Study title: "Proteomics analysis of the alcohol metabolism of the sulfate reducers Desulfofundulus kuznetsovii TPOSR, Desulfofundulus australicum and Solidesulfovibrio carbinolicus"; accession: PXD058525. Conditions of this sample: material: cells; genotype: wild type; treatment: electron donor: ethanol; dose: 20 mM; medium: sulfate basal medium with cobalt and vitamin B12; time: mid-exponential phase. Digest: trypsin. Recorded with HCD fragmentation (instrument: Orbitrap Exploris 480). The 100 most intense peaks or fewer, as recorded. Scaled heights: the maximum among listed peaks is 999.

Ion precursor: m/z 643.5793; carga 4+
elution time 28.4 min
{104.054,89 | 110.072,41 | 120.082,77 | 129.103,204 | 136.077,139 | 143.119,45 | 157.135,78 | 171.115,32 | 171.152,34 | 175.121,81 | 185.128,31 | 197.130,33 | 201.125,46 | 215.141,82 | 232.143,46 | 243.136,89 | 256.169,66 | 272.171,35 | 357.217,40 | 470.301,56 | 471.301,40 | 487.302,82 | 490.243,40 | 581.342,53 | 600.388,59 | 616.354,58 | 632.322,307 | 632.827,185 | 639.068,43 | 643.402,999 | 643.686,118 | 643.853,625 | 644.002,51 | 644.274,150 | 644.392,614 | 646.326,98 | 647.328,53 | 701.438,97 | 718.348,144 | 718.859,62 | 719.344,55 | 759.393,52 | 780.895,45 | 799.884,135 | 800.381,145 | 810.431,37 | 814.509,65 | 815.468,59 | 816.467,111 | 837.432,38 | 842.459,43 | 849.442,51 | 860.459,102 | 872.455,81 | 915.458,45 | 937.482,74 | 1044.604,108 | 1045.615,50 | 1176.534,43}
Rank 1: KLSGEMLTLYGDPTQYKGDLEGR
How sure: very likely
Molecular formula: C112H179N29O38S; Theoretical neutral mass: 2570.2687 Da; Precursor mass error: +7.6 ppm; Backbone bonds with an ion: 9 of 22; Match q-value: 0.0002; Protein match: Uncharacterized protein (C3Y92_16190, A0A4P6HPJ6)
Identified fragments: 104.054 -> imm. M, 136.077 -> imm. Y, 175.121 -> y1, 232.143 -> y2, 632.322 -> y11²⁺, 632.827 -> y11²⁺ isotope, 639.068 -> prec-H2O⁴⁺, 646.326 -> b6, 647.328 -> b6 isotope, 718.348 -> y13²⁺, 759.393 -> b7, 799.884 -> y14²⁺, 800.381 -> y14²⁺ isotope, 842.459 -> b8-H2O, 860.459 -> b8, 937.482 -> y8